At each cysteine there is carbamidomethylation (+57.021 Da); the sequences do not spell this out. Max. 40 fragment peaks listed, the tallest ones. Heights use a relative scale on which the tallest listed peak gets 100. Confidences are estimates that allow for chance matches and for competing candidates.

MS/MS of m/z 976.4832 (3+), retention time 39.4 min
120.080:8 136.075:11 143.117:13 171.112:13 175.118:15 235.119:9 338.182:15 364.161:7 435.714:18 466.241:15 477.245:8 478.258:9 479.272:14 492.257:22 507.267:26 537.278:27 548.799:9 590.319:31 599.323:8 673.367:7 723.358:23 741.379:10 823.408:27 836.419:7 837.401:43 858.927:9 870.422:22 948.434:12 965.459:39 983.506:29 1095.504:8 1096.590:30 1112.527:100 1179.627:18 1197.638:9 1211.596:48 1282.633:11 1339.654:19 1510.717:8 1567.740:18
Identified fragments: y8 (1112.527); y9 (1211.596); y6 (837.401); y7 (965.459); b11-H2O++ (590.319); b10 (1096.590); b9 (983.506); y4 (537.278); b16++ (823.408); b5 (507.267); y5 (723.358); b8 (870.422); b9++ (492.257); y11 (1339.654); y14 (1567.740); b11-H2O (1179.627); b8++ (435.714); y1 (175.118); y3 (466.241); y2 (338.182); a5 (479.272); a2 (143.117); b2 (171.112); y7-NH3 (948.434); imm. Y (136.075); y10 (1282.633); b7 (741.379); b11 (1197.638); b10++ (548.799); b17++ (858.927); int. HP (235.119); b11++ (599.323); int. PHEL (477.245); imm. F (120.080); y13 (1510.717); y8-NH3 (1095.504); int. PHE (364.161)
Best match: AVAQHPHELITYGGNGAVFQNWAQYR (almost certain)
Error: +0.5 ppm
Share of listed intensity explained: 97%
Source protein: Urocanate hydratase (hutU, A0A2A6EE48)
Position in protein: 116-141

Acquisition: The biological material was derived from Prevotella intermedia ATCC 25611 = DSM 20706. Recorded for this sample: strain: ATCC 25611; medium: brain-heart infusion and tryptic soy broth with hemin, vitamin K and cysteine; time: 24 h growth. The digesting enzyme was trypsin. Acquisition instrument: Orbitrap Fusion Lumos.